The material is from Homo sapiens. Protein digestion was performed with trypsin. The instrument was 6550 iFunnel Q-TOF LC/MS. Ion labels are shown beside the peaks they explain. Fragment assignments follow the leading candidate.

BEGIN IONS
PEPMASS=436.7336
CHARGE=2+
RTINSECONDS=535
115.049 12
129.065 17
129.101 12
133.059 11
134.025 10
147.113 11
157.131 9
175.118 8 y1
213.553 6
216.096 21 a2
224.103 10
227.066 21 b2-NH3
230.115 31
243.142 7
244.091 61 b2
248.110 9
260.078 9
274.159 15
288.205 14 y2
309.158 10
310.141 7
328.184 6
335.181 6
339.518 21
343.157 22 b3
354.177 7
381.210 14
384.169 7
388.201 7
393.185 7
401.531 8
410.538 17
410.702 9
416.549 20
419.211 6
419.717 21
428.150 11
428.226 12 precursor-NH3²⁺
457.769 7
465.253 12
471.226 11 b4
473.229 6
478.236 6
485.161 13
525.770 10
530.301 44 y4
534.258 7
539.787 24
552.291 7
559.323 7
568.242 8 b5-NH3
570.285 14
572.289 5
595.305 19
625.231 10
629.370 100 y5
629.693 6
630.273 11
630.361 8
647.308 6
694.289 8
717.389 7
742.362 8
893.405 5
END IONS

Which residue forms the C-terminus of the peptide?
Arginine [R].

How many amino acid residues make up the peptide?
Residues: 7.

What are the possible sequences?
DQVQNLR, 0.95

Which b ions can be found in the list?
b2, b3 and b4.

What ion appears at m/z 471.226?
For m/z 471.226, the assignment is b4: the first 4 residues (DQVQ), charge 1+.

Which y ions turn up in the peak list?
y1, y2, y4 and y5.

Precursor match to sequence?
The computed m/z is 436.7329; the error is therefore +1.7 ppm.